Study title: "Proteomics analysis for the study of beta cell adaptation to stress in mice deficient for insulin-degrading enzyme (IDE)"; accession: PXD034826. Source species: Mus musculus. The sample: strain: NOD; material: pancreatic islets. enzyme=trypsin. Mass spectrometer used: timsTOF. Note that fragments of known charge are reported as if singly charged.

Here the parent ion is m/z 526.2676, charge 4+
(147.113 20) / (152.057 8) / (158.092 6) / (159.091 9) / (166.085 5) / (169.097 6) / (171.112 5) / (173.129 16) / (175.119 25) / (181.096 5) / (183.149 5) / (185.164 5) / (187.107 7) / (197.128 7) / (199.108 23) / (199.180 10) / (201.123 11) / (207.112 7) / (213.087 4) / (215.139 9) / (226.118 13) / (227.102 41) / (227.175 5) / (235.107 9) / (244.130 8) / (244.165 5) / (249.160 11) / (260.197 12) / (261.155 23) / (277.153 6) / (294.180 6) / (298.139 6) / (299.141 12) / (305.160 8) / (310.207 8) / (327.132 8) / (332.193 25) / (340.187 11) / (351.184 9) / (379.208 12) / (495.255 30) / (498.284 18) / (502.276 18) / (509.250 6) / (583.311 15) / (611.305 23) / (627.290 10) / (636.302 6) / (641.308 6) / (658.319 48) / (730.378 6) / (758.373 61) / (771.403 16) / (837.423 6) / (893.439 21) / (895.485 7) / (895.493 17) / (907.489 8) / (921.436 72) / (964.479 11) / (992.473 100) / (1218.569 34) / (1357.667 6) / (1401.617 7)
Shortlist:
#1 [+57.0215]-RHPYFYAPELLYYANK (medium, 70%)
Fragment annotation: 147.11 (y1), 169.10 (int(AP)), 199.11 (int(PE-CO)), 199.18 (int(LL-CO)), 207.11 (int(YA-CO)), 227.10 (int(PE)), 227.18 (int(LL)), 235.11 (int(YA)), 244.13 (y2-NH3), 249.16 (int(LY-CO)), 261.16 (y2), 277.15 (int(LY)), 298.14 (int(APE)), 299.14 (int(YY-CO)), 327.13 (int(YY)), 332.19 (y3), 340.19 (int(PEL)), 351.18 (b2), 495.26 (y4), 583.31 (a4), 611.31 (b4), 658.32 (y5), 730.38 (a5), 758.37 (b5), 771.40 (y6), 893.44 (a6), 921.44 (b6), 964.48 (a7), 992.47 (b7), 1218.57 (b9)